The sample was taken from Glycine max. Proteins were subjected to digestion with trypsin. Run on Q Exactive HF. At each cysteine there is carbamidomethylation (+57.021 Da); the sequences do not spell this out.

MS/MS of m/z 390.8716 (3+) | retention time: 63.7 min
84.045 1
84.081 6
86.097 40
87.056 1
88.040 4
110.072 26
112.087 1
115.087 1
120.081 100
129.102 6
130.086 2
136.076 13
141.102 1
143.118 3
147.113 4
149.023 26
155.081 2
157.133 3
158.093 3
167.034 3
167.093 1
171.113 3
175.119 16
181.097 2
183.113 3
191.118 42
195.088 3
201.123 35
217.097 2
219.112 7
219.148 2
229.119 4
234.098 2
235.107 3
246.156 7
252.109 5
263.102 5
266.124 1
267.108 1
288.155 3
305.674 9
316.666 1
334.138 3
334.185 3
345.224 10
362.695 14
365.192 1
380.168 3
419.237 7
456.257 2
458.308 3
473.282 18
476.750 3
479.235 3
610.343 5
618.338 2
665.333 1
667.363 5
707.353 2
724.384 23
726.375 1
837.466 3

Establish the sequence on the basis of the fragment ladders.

Taking the precursor at m/z 390.8716 with its charge of 3+, we get a neutral mass of 1169.593 Da.

In the y series, reading runs from the C-terminus and begins at water plus a proton (19.018):
y1 175.119: +156.101 = R
y2 246.156: +71.037 = A
y3 345.224: +99.068 = V
y4 473.282: +128.058 = Q
y5 610.343: +137.061 = H
y6 667.363: +57.020 = G
y7 724.384: +57.021 = G
y8 837.466: +113.082 = L/I
From the final y ion to the whole peptide (MH+): 333.13 = a gap, perhaps F + W, or M(+15.99) + W

b ions, from the N-terminus, starting at a proton (1.007):
b2 219.112: +218.105 = a gap, perhaps A + F
b3 334.138: +115.026 = D

Reading, N- to C-terminus: [gap 218.105]DLGGHQVAR (unresolved stretches are given as masses). Mass does not tell L from I, so L stands for either.

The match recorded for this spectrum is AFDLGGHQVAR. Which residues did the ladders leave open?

218.105 = AF (calculated 218.106)
Peptide mass: 1169.594 Da (calculated).

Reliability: firm
Fragment matches: y1 at 175.12 | y2 at 246.16 | y3 at 345.22 | y4 at 473.28 | y5 at 610.34 | y5++ at 305.67 | y6 at 667.36 | y6++ at 334.19 | y7 at 724.38 | y7++ at 362.70 | y8 at 837.47 | y8++ at 419.24 | y9++ at 476.75 | b2 at 219.11 | b3 at 334.14 | y1-NH3 at 158.09 | y4-NH3 at 456.26 | y7-NH3 at 707.35 | a2 at 191.12 | int(LG-CO) at 143.12 | int(GH-CO) at 167.09 | int(LG) at 171.11 | int(GH) at 195.09 | int(DL-CO) at 201.12 | int(DL) at 229.12 | int(FD-CO) at 235.11 | int(GGH) at 252.11 | int(FD) at 263.10 | int(HQ) at 266.12 | int(HQV) at 365.19 | int(GGHQ) at 380.17 | immonium Q-NH3 at 84.05 | immonium L/I at 86.10 | immonium D at 88.04 | immonium H at 110.07 | immonium R-NH3 at 112.09 | immonium F at 120.08